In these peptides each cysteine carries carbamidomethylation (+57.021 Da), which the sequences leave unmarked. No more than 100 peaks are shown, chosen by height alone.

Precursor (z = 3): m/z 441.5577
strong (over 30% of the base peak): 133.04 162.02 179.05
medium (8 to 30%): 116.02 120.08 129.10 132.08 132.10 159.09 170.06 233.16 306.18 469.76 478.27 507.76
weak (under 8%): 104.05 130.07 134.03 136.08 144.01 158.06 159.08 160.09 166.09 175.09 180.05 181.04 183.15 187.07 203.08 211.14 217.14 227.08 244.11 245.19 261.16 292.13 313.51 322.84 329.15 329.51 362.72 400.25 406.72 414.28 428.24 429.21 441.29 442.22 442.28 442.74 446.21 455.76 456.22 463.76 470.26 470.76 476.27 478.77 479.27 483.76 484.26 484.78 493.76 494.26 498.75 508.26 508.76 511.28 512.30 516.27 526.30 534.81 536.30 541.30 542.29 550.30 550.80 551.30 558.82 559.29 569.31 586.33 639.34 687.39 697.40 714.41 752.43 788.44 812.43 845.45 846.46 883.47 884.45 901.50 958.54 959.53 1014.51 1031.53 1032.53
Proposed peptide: WGTKIKDAMIC
Chance of being right: 99%
Chemical formula: C58H95N15O16S2; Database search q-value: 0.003; Order not fixed by the main ion series: W1-G2, T3-I5, K6-M9
What each peak is: 179.05 -> y1; 133.04 -> immonium C(cam); 159.09 -> immonium W; 507.76 -> b9-NH3(2+); 292.13 -> y2; 104.05 -> immonium M; 180.05 -> y1+i; 1031.53 -> b9; 883.47 -> b8-NH3; 569.31 -> b5-NH3; 508.26 -> b9-NH3(2+)+i; 1014.51 -> b9-NH3; 586.33 -> b5; 812.43 -> b7-NH3; 400.25 -> internal GTKI; 160.09 -> immonium W+i; 244.11 -> b2; 516.27 -> b9(2+); 446.21 -> internal KDAM; 508.76 -> b9-NH3(2+)+2i; 697.40 -> b6-NH3; 1032.53 -> b9+i; 406.72 -> b7-NH3(2+)

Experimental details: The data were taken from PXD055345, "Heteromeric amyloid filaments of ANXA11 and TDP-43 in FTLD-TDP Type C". The sample is from Homo sapiens. Sample details: material: prefrontal cortex, sarkosyl-insoluble filament extract; clinical group: FTLD-TDP type C; extract: sarkosyl-insoluble, chymotrypsin digest; fraction: 1. Protease used: chymotrypsin. Recorded with HCD fragmentation (instrument: Q Exactive Plus).